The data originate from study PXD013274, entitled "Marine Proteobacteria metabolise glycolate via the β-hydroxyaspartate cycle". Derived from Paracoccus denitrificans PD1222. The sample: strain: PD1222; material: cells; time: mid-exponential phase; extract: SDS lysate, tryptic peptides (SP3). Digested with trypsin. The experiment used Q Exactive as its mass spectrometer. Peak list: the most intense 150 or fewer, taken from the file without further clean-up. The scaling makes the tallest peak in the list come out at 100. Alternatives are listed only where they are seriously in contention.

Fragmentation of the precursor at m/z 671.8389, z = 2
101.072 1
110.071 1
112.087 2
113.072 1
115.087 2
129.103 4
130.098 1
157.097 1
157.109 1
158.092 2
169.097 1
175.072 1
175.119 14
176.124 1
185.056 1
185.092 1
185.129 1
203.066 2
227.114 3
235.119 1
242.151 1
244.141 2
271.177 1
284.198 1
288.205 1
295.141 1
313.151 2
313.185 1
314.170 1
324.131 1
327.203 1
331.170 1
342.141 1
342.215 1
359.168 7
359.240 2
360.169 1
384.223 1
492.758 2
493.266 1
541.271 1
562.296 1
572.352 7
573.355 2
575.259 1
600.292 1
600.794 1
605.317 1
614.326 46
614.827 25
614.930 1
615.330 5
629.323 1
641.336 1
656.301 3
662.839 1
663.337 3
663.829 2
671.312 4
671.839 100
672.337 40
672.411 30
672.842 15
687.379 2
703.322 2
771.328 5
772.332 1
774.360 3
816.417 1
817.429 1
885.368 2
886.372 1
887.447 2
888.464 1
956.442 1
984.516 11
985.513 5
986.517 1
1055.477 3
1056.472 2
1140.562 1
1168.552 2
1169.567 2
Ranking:
  DSRPAEDNVAIR [99%]
Formula: C54H91N19O21; Mass error: -0.3 ppm; Cleavages seen: 10 of 11; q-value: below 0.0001; Species: Paracoccus denitrificans; Order taken from the database: P4-A5
Interpreted peaks:
| m/z | ion |
|---|---|
| 112.087 | R-NH3 immonium |
| 157.109 | y(1)-H2O |
| 158.092 | y(1)-NH3 |
| 169.097 | int(PA) |
| 175.072 | a(2) |
| 175.119 | y(1) |
| 176.124 | y(1) iso1 |
| 185.056 | b(2)-H2O |
| 185.129 | int(AI) |
| 203.066 | b(2) |
| 244.141 | int(SR) |
| 271.177 | y(2)-NH3 |
| 284.198 | int(VAI) |
| 288.205 | y(2) |
| 331.170 | a(3) |
| 342.141 | b(3)-NH3 |
| 342.215 | y(3)-NH3 |
| 359.168 | b(3) |
| 359.240 | y(3) |
| 360.169 | b(3) iso1 |
| 492.758 | y(9)++ |
| 562.296 | y(10)-NH3++ |
| 572.352 | y(5) |
| 573.355 | y(5) iso1 |
| 605.317 | y(11)-H2O++ |
| 614.326 | y(11)++ |
| 614.827 | y(11)++ iso1 |
| 615.330 | y(11)++ iso2 |
| 656.301 | b(6) |
| 662.839 | precursor-H2O++ |
| 671.839 | precursor++ |
| 672.337 | precursor++ iso1 |
| 672.842 | precursor++ iso2 |
| 687.379 | y(6) |
| 771.328 | b(7) |
| 772.332 | b(7) iso1 |
| 816.417 | y(7) |
| 885.368 | b(8) |
| 886.372 | b(8) iso1 |
| 984.516 | y(9) |
| 985.513 | y(9) iso1 |
| 986.517 | y(9) iso2 |
| 1055.477 | b(10) |
| 1056.472 | b(10) iso1 |
| 1140.562 | a(11) |
| 1168.552 | b(11) |